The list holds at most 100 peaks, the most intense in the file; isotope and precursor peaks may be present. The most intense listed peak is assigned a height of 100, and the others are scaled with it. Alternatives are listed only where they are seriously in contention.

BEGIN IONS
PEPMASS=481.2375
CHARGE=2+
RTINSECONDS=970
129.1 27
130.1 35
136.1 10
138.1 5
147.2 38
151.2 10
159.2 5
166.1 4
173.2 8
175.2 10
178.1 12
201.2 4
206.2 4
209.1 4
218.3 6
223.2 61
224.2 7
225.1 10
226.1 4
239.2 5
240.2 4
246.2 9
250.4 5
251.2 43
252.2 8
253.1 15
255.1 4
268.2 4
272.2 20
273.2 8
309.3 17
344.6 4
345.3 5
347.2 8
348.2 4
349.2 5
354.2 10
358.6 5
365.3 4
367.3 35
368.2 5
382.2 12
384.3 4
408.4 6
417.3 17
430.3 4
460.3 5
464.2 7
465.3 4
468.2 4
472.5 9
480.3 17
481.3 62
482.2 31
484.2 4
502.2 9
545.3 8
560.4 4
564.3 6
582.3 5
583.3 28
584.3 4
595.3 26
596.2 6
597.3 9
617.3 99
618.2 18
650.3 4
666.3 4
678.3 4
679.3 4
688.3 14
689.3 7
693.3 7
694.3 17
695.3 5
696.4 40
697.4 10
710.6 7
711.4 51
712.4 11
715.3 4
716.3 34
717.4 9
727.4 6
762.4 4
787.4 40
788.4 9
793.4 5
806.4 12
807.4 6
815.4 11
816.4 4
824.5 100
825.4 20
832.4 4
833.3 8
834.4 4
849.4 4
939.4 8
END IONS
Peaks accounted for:
824.5,y7
617.3,b5
223.2,a2
711.4,y6
251.2,b2
147.2,y1
130.1,y1-NH3
716.3,b6
129.1,y1-H2O
825.4,y7 iso1
618.2,b5 iso1
694.3,y6-NH3
309.3,b5++
806.4,y7-H2O
712.4,y6 iso1
815.4,b7
502.2,b4
472.5,prec-H2O++
246.2,y2
597.3,y5
717.4,b6 iso1
347.2,b3-H2O
693.3,y6-H2O
460.3,y4
345.3,y3
695.3,y6-NH3 iso1
816.4,b7 iso1
484.2,b4-H2O
365.3,b3
Sequence: HLNDDVVK plus a sodium ion in place of a proton (+21.982 Da), site not determined (strong, 90%)
Source protein: Caveolin-1 (CAV1, Q03135)
Position in protein: 58-65
Organism: Homo sapiens
Neutral mass: 960.460 Da

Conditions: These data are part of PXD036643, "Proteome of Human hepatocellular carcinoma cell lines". Organism(s): Homo sapiens. Proteomic profiling of nine commonly used hepatocellular carcinoma cell lines, with each cell line's digest fractionated by high-pH reversed-phase chromatography into six fractions and analysed by data-dependent LC-MS/MS. The aim is a proteome overview of the cell lines and a spectral library for DIA quantification. The runs here are the six fractions of one replicate of the HCCLM3 cell line. Experimental condition: run type: fraction series; strain: HCCLM3; material: cultured cells; health: hepatocellular carcinoma; medium: DMEM with 10% fetal bovine serum; extract: whole-cell lysate tryptic peptides, high-pH reversed-phase fractionated; fraction: 1. Protease used: trypsin. MS2 spectra: HCD, acquired on Q Exactive HF. Low-resolution MS/MS; allow 0.5 m/z on fragment masses.